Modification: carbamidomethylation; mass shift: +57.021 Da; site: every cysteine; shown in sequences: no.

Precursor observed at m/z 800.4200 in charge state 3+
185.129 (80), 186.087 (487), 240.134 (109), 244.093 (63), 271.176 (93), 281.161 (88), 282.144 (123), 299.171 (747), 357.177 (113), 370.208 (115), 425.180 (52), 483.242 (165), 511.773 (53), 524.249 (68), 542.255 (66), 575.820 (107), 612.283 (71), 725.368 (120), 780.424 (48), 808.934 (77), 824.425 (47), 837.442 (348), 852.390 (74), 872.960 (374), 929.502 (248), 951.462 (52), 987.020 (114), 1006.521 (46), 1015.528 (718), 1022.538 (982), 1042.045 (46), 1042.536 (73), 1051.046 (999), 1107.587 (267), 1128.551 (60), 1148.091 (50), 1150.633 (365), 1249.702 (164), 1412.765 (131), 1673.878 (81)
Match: NALAGDLAGGFYVKPTVLEGHNR
ID confidence: almost certain, 99%
PTMs: none
Molecular formula: C107H167N31O32
Precursor mass error: -0.5 ppm
Share of listed intensity explained: 95%
Backbone bonds with an ion: 16 of 22
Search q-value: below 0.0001
From protein: Aldehyde dehydrogenase (F7D13_06010, A0ABX6EFS4)
Location: 372-394
Assignments:
m/z 185.129: int AL
m/z 186.087: b2
m/z 244.093: int AGD
m/z 271.176: a3
m/z 281.161: b3-H2O
m/z 282.144: b3-NH3
m/z 299.171: b3
m/z 357.177: int LAGD
m/z 370.208: b4
m/z 425.180: int GGFY
m/z 483.242: y4
m/z 511.773: y9++
m/z 524.249: b6-H2O
m/z 542.255: b6
m/z 575.820: y10++
m/z 612.283: y5
m/z 725.368: y6
m/z 780.424: y13++
m/z 808.934: y14++
m/z 837.442: y15++
m/z 872.960: y16++
m/z 929.502: y17++
m/z 987.020: y18++
m/z 1006.521: y19-H2O++
m/z 1015.528: y19++
m/z 1022.538: y9
m/z 1042.045: y20-H2O++
m/z 1042.536: y20-NH3++
m/z 1051.046: y20++
m/z 1107.587: y21++
m/z 1150.633: y10
m/z 1249.702: y11
m/z 1412.765: y12
m/z 1673.878: y15

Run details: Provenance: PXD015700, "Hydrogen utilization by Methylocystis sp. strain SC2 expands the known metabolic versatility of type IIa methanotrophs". The analysed material came from Methylocystis hydrogenophila. Sample details: strain: SC2; material: cells. Proteins were proteolysed with trypsin. Note that the instrument was Q Exactive.